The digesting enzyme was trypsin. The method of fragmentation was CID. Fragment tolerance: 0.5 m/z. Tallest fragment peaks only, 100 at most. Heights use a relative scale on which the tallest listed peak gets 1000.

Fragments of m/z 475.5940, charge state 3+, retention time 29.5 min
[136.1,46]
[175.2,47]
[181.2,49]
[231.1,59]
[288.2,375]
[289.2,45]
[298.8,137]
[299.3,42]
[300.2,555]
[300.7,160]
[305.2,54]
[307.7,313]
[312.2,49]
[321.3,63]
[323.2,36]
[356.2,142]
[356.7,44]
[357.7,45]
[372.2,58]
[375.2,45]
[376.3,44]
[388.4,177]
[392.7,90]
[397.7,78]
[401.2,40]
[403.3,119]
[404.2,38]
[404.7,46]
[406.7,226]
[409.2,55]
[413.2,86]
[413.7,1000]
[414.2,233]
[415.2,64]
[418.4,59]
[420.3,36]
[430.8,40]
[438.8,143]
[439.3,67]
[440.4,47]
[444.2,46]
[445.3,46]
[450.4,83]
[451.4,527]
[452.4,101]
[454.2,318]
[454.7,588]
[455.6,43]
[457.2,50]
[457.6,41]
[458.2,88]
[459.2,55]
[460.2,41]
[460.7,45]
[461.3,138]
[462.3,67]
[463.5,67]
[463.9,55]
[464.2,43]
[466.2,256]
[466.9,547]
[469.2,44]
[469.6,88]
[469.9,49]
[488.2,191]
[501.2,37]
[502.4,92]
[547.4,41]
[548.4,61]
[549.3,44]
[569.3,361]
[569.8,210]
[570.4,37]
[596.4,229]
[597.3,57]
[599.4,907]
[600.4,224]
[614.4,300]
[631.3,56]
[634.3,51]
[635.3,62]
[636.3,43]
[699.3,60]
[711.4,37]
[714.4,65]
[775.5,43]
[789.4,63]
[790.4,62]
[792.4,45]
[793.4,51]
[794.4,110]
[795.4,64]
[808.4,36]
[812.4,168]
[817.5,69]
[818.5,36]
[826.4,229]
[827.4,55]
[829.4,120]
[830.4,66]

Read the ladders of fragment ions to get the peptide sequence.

Charge 3+ and m/z 475.5940 put the neutral mass of the precursor at 1423.760 Da.

From a start of water plus a proton (19.018), the y ions read from the C-terminal end:
y1 175.2: +156.2 = R
y2 288.2: +113.0 = L/I
y3 403.3: +115.1 = D
y4 502.4: +99.1 = V
y5 599.4: +97.0 = P
y6 714.4: +115.0 = D
y7 829.4: +115.0 = D
Spacing between the final y ion and MH+: 595.4 = possibly K(+304.21) + Y

The b series goes from the N-terminus, and its starting value is a proton (1.007):
b2 596.4: +595.4 = possibly K(+304.21) + Y
b3 711.4: +115.0 = D
b4 826.4: +115.0 = D

Putting the steps together: <595.4>DDPVDLR. This is not a full sequence. Each L may be isoleucine.

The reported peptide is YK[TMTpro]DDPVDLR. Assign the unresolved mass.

- YK[TMTpro]: calculated 595.365, observed 595.4
Peptide mass: 1423.763 Da (calculated).

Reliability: secure
Identified fragments: b4++ 413.7 | y5 599.4 | y5++ 300.2 | y2 288.2 | b7++ 569.3 | b4 826.4 | b2 596.4 | y5 iso1 600.4 | y7-NH3 812.4 | b3++ 356.2 | b2++ 298.8 | y7 829.4 | y3 403.3 | y4 502.4 | y7 iso1 830.4 | y6 714.4 | b2 iso1 597.3 | b4 iso1 827.4 | y1 175.2 | y3 iso1 404.2 | b3 711.4